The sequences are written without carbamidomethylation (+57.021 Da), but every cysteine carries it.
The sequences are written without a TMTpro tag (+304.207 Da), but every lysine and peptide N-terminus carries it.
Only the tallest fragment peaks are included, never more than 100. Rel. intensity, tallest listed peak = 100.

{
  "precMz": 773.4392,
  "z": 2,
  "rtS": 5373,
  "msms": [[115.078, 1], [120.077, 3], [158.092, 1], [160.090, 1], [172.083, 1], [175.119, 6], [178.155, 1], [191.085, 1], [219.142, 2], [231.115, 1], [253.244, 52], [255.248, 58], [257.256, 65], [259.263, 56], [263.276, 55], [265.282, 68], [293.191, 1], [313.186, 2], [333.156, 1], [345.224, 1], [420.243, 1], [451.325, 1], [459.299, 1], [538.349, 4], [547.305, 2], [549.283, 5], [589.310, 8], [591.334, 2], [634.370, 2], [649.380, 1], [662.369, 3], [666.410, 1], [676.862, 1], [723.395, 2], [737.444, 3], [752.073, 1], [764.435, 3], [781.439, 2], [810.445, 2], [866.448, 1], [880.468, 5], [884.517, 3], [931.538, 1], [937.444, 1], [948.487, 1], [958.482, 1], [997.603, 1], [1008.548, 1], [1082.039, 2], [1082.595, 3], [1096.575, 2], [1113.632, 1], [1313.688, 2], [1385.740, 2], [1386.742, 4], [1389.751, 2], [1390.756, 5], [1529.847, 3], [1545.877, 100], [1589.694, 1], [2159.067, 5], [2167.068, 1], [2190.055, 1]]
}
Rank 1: DEIFAQSK
Reliability: fairly high
Not ruled out: nothing close
Modified residues: only the fixed ones; Formula: C57[13C]14H114N12[15N]4O21; Calculated monoisotopic mass: 1544.8696 Da; Error: -3.7 ppm; Share of listed intensity explained: 24%; Bonds covered: 7 of 7; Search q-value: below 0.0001; Species: Cricetulus griseus; Measured neutral mass: 1544.864 Da
Assignments:
- 420.24: b1
- 451.33: y1
- 538.35: y2
- 549.28: b2
- 634.37: a3
- 649.38: y3-NH3
- 662.37: b3
- 666.41: y3
- 737.44: y4
- 764.44: p-H2O^2+
- 880.47: b5
- 884.52: y5
- 997.60: y6
- 1008.55: b6
- 1545.88: p

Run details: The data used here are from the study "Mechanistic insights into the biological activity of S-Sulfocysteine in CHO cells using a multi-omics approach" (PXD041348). The sample material stems from Cricetulus griseus. The protein sample was treated with trypsin for digestion. Which instrument? timsTOF Pro.